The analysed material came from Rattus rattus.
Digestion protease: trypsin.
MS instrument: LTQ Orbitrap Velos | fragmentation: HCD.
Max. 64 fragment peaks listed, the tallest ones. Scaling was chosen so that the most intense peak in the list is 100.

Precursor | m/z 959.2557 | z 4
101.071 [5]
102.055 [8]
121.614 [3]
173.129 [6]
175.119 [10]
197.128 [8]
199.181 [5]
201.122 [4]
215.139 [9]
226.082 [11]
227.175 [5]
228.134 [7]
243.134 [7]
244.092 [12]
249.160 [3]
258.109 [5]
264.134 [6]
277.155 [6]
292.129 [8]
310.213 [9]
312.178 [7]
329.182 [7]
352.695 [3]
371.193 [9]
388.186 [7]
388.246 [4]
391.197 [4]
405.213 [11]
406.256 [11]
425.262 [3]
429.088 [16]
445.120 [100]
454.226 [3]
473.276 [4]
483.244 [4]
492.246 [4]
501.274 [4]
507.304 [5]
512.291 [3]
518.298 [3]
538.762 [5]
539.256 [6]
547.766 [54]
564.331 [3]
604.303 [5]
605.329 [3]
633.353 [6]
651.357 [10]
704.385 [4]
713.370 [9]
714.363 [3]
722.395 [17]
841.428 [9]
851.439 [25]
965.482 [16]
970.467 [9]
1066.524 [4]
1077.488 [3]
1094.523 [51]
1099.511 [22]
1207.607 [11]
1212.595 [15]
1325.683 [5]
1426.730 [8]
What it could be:
#1 [+304.2054]-TTGSAENEILTVQYLLEQITLIEEQSNSLHR - 99%
Molecular formula: C159[13C]7H273N44[15N]O58 | Mass error: -1.7 ppm | Intensity explained: 65% | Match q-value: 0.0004 | Order not fixed by the main ion series: L10-I19, S26-N27
Peaks accounted for:
175.119: y1+
312.178: y2+
425.262: y3+
512.291: y4+
713.370: y6+
841.428: y7+
970.467: y8+
1099.511: y9+
1212.595: y10+
1325.683: y11+
1426.730: y12+
406.256: b1+
507.304: b2+
564.331: b3+
651.357: b4+
722.395: b5+
851.439: b6+
965.482: b7+
1094.523: b8+
1207.607: b9+
633.353: b4-H2O+
704.385: b5-H2O+
1077.488: b8-NH3+
1066.524: a8+
173.129: TV-CO internal
197.128: LT-H2O internal
199.181: IL-CO internal
201.122: TV internal
215.139: LT internal
226.082: EN-H2O internal
227.175: IL internal
228.134: VQ internal
243.134: EI internal
244.092: EN internal
249.160: YL-CO internal
258.109: EQ internal
264.134: QY-CO internal
277.155: YL internal
292.129: QY internal
329.182: TVQ internal
371.193: LEQ internal
391.197: VQY internal
405.213: QYL internal
492.246: TVQY internal
518.298: QYLL internal
101.071: imm(Q)
102.055: imm(E)
714.363: y6+ iso1